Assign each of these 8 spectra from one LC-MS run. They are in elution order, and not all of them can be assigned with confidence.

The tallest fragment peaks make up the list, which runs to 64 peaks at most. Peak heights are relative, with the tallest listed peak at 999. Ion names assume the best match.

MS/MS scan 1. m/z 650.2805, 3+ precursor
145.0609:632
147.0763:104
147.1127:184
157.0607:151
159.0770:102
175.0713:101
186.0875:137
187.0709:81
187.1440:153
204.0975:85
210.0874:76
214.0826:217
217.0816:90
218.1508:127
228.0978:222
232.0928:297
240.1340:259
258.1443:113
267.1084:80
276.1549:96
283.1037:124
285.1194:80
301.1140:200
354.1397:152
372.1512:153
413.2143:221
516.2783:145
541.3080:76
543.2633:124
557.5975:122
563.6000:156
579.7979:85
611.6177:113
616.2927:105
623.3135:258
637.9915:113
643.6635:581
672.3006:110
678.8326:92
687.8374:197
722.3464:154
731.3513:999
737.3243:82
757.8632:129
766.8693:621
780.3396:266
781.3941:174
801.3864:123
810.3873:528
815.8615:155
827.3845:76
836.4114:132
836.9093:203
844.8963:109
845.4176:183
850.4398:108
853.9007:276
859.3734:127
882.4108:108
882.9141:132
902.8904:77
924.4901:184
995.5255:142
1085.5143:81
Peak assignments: 145.0609 b2, 147.0763 internal SS-CO, 147.1127 y1, 157.0607 internal SS-H2O, 159.0770 internal SA, 175.0713 internal SS, 204.0975 a3, 214.0826 b3-H2O, 217.0816 internal SE, 232.0928 b3, 258.1443 y2-H2O, 267.1084 internal HE, 276.1549 y2, 301.1140 b4-H2O, 372.1512 b5-H2O, 413.2143 y3, 541.3080 y4, 579.7979 y10-H3PO4++, 623.3135 y11-H3PO4++, 672.3006 y11++, 687.8374 y12-H3PO4++, 731.3513 y13-H3PO4++, 766.8693 y14-H3PO4++, 780.3396 y13++, 810.3873 y15-H3PO4++, 815.8615 y14++, 853.9007 y16-H3PO4++, 859.3734 y15++, 882.4108 y17-H3PO4++, 882.9141 y17-H3PO4++ M+1, 902.8904 y16++, 924.4901 y8-H3PO4, 995.5255 y9-H3PO4
Putative IDs:
1) SGSSASESYAGS(+79.97)EKKHEK (90%)

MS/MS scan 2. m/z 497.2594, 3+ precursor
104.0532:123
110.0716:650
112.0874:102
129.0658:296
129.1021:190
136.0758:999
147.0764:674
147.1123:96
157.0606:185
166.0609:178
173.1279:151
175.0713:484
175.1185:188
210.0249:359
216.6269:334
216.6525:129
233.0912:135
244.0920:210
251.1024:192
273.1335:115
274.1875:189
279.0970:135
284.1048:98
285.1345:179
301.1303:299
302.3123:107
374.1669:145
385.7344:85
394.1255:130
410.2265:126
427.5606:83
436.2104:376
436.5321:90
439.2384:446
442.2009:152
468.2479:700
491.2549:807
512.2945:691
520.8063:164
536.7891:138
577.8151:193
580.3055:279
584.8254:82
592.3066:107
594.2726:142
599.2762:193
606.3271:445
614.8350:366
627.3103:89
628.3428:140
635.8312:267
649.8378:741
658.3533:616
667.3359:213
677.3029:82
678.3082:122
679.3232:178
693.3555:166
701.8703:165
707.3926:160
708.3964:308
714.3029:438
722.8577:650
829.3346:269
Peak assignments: 104.0532 Imm-M, 112.0874 Imm-R-NH3, 147.0764 a2, 157.0606 b2-H2O, 175.0713 b2, 175.1185 y1, 244.0920 b3-H2O, 385.7344 y7++, 410.2265 y12+++, 439.2384 y13+++, 468.2479 y14+++, 491.2549 prec-H2O+++, 512.2945 y10-NH3++, 520.8063 y10++, 577.8151 y11-NH3++, 606.3271 y12-NH3++, 614.8350 y12++, 649.8378 y13-NH3++, 658.3533 y13++, 693.3555 y14-NH3++, 701.8703 y14++
Putative IDs:
1) SSSGMGGRAPVSR(+28.03)GR (30%)
2) SSSGMGGR(+28.03)APVSRGR (5%)
3) anything else (65%)

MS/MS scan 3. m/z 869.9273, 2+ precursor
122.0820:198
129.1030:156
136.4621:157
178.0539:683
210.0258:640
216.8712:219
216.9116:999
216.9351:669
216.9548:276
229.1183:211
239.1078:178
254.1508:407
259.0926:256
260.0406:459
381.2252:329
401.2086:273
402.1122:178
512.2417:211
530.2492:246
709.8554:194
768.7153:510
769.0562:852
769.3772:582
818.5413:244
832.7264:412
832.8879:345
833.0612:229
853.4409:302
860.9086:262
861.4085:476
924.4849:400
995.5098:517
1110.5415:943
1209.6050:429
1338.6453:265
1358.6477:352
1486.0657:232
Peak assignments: 129.1030 y1-H2O, 254.1508 b3-H2O, 381.2252 y3, 401.2086 b4, 512.2417 b5-H2O, 530.2492 b5, 853.4409 y7, 860.9086 prec-H2O++, 861.4085 prec-NH3++, 924.4849 y8, 995.5098 y9, 1110.5415 y10, 1209.6050 y11, 1338.6453 y12, 1358.6477 b13
Putative IDs:
1) ATVEEVDAAMNARPHK (90%)

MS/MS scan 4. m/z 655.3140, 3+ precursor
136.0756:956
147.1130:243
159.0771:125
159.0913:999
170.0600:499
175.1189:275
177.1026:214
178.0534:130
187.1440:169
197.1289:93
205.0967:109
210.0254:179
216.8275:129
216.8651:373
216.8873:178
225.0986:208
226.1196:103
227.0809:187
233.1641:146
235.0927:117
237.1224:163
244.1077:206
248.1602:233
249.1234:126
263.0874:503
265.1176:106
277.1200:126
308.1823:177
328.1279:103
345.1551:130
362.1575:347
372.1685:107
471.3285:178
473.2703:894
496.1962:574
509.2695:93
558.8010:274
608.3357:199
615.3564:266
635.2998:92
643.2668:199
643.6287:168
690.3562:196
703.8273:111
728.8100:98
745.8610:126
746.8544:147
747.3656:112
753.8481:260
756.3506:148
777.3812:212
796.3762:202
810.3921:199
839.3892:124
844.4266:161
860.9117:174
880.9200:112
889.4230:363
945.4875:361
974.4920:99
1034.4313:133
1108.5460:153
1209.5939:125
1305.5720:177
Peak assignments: 147.1130 y1, 159.0913 Imm-W, 244.1077 b2, 248.1602 y2, 345.1551 b3, 473.2703 y4, 753.8481 y12++, 810.3921 y13++, 860.9117 y14++, 880.9200 y15-NH3++, 889.4230 y15++, 974.4920 y8
Putative IDs:
1) WGTLTD(+57.02)C(+57.02)VVMRDPQTK (35%)
2) WGTLTDC(+57.02)VVM(+57.02)RDPQTK (35%)
3) anything else (30%)

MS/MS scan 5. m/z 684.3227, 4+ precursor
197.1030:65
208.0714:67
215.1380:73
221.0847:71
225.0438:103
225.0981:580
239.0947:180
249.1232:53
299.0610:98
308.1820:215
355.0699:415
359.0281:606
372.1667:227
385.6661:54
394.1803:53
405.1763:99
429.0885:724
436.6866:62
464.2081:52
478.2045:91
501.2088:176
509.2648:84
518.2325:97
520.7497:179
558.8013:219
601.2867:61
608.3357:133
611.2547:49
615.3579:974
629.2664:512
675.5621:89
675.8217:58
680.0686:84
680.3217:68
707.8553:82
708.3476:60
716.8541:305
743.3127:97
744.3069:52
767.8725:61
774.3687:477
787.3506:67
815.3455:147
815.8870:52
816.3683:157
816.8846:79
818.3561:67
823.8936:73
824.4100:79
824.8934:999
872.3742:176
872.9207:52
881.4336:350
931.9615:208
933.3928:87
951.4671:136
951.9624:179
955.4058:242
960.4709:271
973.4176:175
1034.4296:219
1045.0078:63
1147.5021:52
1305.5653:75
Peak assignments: 197.1030 a2, 215.1380 internal TL, 225.0981 b2, 308.1820 y5++, 372.1667 b3, 405.1763 internal FEQ, 436.6866 b7++, 478.2045 b8-H2O++, 501.2088 b4, 509.2648 y8++, 558.8013 y9++, 608.3357 y10++, 611.2547 b5-H2O, 615.3579 y5, 629.2664 b5, 680.0686 prec-NH3++++, 680.3217 prec-NH3++++ M+1, 774.3687 y12++, 787.3506 a6, 815.3455 b6, 815.8870 y13-H2O++, 824.8934 y13++, 872.3742 b7, 872.9207 y14-NH3++, 881.4336 y14++, 931.9615 y15++, 951.4671 y16-H2O++, 951.9624 y16-NH3++, 955.4058 b8-H2O, 960.4709 y16++, 973.4176 b8, 1045.0078 y17-NH3++
Putative IDs:
1) SHFEQWGTLTD(+57.02)C(+57.02)VVMRDPNTKR (70%)
2) anything else (30%)

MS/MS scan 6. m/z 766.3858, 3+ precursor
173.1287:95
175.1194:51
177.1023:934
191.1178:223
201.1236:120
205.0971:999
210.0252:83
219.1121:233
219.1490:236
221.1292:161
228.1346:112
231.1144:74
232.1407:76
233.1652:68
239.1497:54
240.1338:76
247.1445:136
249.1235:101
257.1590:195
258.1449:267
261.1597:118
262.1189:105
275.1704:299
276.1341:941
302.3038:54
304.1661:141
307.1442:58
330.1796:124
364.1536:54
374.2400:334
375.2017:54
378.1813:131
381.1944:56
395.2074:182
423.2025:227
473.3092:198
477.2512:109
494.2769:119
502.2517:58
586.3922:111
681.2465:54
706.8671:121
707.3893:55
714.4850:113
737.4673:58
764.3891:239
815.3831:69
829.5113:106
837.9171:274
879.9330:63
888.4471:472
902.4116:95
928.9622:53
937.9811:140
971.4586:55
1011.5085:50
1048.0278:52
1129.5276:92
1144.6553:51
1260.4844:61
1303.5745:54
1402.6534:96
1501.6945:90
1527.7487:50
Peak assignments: 173.1287 internal VT-CO, 177.1023 a2, 191.1178 internal FA-CO, 201.1236 internal VT, 205.0971 b2, 219.1121 internal FA, 219.1490 internal FV-CO, 221.1292 internal TF-CO, 228.1346 internal VQ, 231.1144 internal TF-H2O, 247.1445 internal FV, 249.1235 internal TF, 257.1590 y2-H2O, 258.1449 y2-NH3, 275.1704 y2, 276.1341 b3, 374.2400 y3, 395.2074 a4, 423.2025 b4, 473.3092 y4, 586.3922 y5, 706.8671 y12++, 714.4850 y6, 764.3891 y13++, 829.5113 y7, 837.9171 y14++, 879.9330 y15-NH3++, 888.4471 y15++, 928.9622 y16-H2O++, 937.9811 y16++, 1011.5085 y17++, 1144.6553 y10, 1527.7487 y13
Putative IDs:
1) GFAFVTFDDH(+15.99)DTVDKIVVQK (70%)
2) anything else (30%)

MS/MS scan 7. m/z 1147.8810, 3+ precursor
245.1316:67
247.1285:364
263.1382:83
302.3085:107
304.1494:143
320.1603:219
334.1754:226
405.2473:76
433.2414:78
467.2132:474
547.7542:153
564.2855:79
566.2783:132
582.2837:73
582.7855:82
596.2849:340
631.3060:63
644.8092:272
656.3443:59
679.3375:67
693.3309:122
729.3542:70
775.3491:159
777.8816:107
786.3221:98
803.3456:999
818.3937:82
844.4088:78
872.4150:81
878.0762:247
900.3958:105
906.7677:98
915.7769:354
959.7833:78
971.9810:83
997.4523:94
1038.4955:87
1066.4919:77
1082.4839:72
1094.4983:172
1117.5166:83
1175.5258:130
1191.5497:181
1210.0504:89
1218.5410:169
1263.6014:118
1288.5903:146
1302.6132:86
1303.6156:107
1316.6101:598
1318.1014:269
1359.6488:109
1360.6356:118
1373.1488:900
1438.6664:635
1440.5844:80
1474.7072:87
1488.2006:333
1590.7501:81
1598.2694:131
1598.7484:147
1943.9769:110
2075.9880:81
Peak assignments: 245.1316 internal LM, 247.1285 y2, 263.1382 internal VY, 304.1494 y3, 320.1603 internal VYG, 334.1754 internal YGL, 433.2414 internal VYGL, 467.2132 y4, 547.7542 b10++, 566.2783 y5, 596.2849 b11++, 644.8092 b12++, 693.3309 b13++, 775.3491 a7, 786.3221 b7-NH3, 803.3456 b7, 900.3958 b8, 997.4523 b9, 1094.4983 b10, 1117.5166 b21++, 1191.5497 b11, 1210.0504 b23-NH3++, 1218.5410 b23++, 1288.5903 b12, 1316.6101 b25++, 1373.1488 b26++, 1438.6664 b27++, 1488.2006 b28++, 1598.2694 b30++
Putative IDs:
1) YGPQYGHPPPPPPPPEYGPHADSPVLMVYGLD (90%)

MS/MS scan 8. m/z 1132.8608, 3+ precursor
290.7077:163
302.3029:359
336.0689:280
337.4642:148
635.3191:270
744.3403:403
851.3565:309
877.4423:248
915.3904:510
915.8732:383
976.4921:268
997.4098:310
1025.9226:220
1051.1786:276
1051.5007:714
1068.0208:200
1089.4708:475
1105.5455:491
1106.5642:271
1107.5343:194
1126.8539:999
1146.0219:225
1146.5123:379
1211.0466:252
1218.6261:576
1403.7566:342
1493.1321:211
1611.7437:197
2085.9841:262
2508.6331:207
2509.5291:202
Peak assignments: 635.3191 y5, 851.3565 b13++, 877.4423 y7, 915.8732 b14++, 997.4098 b15++, 1025.9226 b16++, 1051.5007 y25+++, 1068.0208 y17++, 1105.5455 y9, 1126.8539 prec-H2O+++, 1146.5123 b18++, 1211.0466 b19++, 1218.6261 y10, 1403.7566 y12, 1611.7437 b26++
Putative IDs:
1) EDTEEHHLRDYFEQ(+0.98)YGKIEVIEIMTDR (85%)
2) anything else (15%)

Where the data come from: Origin (species): Homo sapiens. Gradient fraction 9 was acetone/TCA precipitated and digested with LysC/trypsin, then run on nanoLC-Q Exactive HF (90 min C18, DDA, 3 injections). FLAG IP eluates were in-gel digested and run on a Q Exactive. The protease here was trypsin.